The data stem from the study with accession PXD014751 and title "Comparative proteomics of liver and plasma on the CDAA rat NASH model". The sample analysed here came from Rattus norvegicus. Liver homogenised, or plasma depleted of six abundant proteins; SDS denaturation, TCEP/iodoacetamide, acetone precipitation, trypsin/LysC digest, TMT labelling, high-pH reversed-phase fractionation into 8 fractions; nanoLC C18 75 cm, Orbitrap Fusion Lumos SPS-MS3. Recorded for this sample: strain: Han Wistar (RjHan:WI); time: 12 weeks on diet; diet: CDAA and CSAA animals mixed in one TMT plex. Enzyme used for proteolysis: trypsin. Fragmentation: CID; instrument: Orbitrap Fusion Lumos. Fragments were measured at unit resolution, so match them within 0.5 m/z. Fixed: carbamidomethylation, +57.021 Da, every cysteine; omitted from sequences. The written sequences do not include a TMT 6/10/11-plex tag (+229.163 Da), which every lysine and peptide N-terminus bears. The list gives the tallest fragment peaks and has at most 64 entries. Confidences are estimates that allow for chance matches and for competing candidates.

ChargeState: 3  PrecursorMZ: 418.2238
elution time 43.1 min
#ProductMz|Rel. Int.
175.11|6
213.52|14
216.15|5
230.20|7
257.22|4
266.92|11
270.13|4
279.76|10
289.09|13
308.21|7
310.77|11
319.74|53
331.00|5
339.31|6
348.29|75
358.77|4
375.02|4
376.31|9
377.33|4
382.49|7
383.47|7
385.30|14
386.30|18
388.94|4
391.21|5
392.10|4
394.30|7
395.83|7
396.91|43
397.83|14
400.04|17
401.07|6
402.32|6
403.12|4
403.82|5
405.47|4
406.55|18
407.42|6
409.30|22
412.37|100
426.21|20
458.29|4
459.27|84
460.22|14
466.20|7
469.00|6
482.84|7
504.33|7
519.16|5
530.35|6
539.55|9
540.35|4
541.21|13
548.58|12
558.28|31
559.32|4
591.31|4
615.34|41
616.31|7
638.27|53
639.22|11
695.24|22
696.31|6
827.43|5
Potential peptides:
1) TQVGPDHNR (0.99)
Mods: only the fixed ones
Calculated monoisotopic mass: 1251.6523 Da
Matched intensity: 65%
Cleavages seen: 7 of 8
Taxon: Rattus norvegicus
Neutral mass: 1251.650 Da
Peptide ends: one end was not made by the enzyme
Explained peaks: 175.11: y1, 289.09: y2, 426.21: y3, 541.21: y4, 638.27: y5, 319.74: y5++, 695.24: y6, 348.29: y6++, 459.27: b2, 558.28: b3, 279.76: b3++, 615.34: b4, 827.43: b6, 482.84: b7++, 539.55: b8++, 310.77: y5-H2O++, 530.35: a3, 213.52: y5+++ or y3++, 412.37: parent-H2O+++, 460.22: b2 isotope, 559.32: b3 isotope, 616.31: b4 isotope, 639.22: y5 isotope, 696.31: y6 isotope